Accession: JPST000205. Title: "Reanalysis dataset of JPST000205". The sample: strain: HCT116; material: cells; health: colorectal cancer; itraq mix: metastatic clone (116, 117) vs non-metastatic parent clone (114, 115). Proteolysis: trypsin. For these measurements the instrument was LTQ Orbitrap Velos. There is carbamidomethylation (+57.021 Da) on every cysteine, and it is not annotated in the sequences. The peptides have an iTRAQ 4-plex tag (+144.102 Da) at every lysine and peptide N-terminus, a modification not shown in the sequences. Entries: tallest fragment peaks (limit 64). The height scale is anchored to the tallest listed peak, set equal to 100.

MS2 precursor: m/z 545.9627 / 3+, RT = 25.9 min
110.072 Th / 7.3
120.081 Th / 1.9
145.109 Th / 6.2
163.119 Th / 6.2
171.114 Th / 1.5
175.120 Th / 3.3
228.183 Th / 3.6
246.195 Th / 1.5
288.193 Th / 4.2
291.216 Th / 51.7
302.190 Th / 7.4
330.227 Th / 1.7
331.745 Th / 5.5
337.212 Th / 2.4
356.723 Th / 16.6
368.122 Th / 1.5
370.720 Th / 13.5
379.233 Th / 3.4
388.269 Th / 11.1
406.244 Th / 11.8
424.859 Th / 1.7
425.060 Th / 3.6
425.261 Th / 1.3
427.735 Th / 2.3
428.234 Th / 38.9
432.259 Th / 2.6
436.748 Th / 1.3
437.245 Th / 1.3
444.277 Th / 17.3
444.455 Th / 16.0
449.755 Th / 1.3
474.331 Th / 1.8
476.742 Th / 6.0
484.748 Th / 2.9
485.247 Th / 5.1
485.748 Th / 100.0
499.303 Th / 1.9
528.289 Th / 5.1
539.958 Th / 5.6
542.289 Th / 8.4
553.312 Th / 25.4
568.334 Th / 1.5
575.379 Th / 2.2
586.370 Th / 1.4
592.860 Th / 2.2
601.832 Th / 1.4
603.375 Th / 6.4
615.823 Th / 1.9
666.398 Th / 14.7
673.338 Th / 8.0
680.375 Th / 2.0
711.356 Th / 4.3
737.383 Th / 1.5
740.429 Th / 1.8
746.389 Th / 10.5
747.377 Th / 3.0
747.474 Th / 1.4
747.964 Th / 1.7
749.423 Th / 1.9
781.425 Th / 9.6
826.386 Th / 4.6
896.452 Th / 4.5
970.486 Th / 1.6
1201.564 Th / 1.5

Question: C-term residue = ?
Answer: K (lysine).

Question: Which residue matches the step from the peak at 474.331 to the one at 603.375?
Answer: The gap is 129.044, which matches glutamate (E), residue mass 129.043.

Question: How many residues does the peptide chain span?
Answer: 10 residues long.

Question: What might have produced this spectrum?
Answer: GKEHDDIFDK (confident, 99%)

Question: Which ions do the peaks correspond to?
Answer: {"immonium H": 110.072, "immonium F": 120.081, "whole tag": 145.109, "y1": 291.216, "b3^2": 302.190, "internal-HDD": 368.122, "b4^2": 370.720, "y2": 406.244, "b5^2": 428.234, "b2": 474.331, "b6-18^2": 476.742, "b6^2": 485.748, "parent-18^3": 539.958, "b7^2": 542.289, "y3": 553.312, "a3": 575.379, "b3": 603.375, "b8^2": 615.823, "y4": 666.398, "b9^2": 673.338, "b4": 740.429, "y5": 781.425, "y6": 896.452, "b6": 970.486}